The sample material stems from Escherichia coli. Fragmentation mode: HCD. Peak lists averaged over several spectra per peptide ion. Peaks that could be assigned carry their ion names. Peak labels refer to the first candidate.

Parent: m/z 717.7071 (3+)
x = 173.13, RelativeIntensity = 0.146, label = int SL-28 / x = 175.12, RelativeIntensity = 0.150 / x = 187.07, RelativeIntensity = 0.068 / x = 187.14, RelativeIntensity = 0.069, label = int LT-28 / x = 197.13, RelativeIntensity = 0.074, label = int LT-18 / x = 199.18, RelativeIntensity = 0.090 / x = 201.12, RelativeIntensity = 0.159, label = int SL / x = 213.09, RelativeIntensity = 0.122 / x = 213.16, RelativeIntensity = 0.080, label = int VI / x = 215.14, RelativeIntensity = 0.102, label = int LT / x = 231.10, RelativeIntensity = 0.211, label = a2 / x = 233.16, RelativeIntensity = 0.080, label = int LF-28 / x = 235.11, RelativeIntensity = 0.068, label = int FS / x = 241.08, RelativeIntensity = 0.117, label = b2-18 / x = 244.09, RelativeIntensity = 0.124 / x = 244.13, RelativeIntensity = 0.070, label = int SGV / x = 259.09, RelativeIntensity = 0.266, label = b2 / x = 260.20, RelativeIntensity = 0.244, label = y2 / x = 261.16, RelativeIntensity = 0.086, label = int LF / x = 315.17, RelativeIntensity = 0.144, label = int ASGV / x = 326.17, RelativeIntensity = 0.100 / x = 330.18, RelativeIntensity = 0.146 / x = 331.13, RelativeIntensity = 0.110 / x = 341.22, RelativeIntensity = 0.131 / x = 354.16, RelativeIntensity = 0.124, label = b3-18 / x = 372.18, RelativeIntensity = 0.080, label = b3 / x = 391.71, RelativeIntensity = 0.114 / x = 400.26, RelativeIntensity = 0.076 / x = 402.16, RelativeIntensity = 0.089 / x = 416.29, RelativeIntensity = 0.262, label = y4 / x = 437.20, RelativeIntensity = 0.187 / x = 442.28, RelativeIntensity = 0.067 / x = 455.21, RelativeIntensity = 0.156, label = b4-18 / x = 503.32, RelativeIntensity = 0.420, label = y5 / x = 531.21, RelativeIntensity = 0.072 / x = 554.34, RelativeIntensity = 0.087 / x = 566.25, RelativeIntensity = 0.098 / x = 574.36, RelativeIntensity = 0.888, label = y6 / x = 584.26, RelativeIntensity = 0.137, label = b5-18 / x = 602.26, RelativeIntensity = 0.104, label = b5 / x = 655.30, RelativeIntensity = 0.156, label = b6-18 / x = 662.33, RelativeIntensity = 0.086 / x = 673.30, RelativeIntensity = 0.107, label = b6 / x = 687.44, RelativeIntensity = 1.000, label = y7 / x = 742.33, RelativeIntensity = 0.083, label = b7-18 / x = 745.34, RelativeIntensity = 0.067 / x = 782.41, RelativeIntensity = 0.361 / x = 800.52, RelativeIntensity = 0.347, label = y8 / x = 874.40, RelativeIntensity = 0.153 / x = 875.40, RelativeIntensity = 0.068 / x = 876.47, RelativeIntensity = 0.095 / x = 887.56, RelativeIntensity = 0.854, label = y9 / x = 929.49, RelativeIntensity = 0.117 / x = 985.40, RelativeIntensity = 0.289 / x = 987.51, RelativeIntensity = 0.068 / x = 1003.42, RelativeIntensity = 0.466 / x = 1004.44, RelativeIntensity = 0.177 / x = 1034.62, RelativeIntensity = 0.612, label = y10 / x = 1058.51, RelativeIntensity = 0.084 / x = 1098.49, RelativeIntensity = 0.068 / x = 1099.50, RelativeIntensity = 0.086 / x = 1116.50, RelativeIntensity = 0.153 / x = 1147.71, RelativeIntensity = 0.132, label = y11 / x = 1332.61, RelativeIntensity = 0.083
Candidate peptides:
1. EELTEASN(deam)ELFSLIASGVIK - 0.99
Modifications: deamidation on N8 | Theoretical neutral mass: 2150.0994 Da | Matched intensity: 63% | Species: Escherichia coli | Residues the ladder does not order: T4-E5, S7-E9, G17-V18, I19-K20